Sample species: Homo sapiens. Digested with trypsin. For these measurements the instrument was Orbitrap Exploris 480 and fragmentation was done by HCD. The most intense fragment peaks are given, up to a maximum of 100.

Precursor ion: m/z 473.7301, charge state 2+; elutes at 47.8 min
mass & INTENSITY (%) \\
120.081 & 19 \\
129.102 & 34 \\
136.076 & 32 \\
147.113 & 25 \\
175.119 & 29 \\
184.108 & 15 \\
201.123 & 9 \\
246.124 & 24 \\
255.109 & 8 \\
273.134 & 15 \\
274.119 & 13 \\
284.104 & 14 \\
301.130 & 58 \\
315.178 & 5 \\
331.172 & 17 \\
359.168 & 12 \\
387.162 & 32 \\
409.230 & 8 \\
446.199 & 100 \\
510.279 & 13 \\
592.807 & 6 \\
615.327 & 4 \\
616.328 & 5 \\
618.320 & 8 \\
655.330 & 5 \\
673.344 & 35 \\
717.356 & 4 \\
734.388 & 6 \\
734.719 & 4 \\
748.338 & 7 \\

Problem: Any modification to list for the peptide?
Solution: No reportable modification.

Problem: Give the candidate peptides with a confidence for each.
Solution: {"SWYTPHR": "95%"}

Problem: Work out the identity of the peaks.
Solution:
y1	175.12
y3	409.23
y4	510.28
y5	673.34
b2	274.12
y5-H2O	655.33
a2	246.12
immonium Y	136.08

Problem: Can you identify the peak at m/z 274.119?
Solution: m/z 274.119, ion b2, the first 2 residues (SW), charge 1+.

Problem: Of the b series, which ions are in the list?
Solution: b2.